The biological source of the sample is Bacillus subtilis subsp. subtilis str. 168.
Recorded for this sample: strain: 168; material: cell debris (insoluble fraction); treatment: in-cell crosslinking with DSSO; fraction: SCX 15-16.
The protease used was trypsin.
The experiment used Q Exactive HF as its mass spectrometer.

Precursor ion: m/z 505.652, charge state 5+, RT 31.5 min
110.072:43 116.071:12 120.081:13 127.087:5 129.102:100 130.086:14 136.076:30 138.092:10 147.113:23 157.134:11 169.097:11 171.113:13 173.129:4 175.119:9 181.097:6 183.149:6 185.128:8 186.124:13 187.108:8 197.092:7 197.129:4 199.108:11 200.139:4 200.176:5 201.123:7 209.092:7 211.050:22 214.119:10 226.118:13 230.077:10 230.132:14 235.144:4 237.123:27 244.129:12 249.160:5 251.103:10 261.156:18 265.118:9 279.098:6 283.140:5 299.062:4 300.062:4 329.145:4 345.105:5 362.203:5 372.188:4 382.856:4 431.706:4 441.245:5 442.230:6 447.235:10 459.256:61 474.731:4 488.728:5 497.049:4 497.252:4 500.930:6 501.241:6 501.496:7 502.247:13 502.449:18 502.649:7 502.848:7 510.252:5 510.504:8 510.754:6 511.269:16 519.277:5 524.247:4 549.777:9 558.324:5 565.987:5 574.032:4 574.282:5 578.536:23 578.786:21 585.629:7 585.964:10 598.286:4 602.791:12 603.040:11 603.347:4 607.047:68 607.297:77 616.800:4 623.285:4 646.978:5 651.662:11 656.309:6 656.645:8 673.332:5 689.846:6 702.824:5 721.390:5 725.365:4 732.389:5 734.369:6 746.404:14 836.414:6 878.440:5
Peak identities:
147.113 y1 +K
261.156 y2 +N
362.203 y3 +T
459.256 y4 +P
230.132 y4^2+
558.324 y5 +V
721.390 y6 +Y
836.414 y7 +D
511.269 y9^2+ +GK
689.846 y12^2+ +LED
725.365 y13^2+ +A
585.629 y16^3+ +PAH
651.662 y18^3+ +PT
214.119 b2 +VN
329.145 b3 +D
382.856 b11^3+
656.309 b18^3+
129.102 y1-18
130.086 y1-17
244.129 y2-17
441.245 y4-18
442.230 y4-17
197.092 b2-17
186.124 a2
502.247 p-17^5+
345.105 internal NDD
110.072 imm. H
136.076 imm. Y
502.449 p-17^5+ 13C
502.649 p-17^5+ 13C2
502.848 p-17^5+ 13C3
585.964 y16^3+ 13C
656.645 b18^3+ 13C
Assignment: VNDDKPTPAHALEDGKDYVPTNK (prob. 0.99)
Chemical formula: C109H170N30O39 | Calculated mass: 2523.2241 Da | Explained intensity: 44% | Backbone bonds with an ion: 14 of 22 | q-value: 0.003 | Precursor neutral mass: 2523.224 Da | Order not shown by the fragments: V1-N2, D4-K5, P6-T7, P8-H10, L12-D14, G15-K16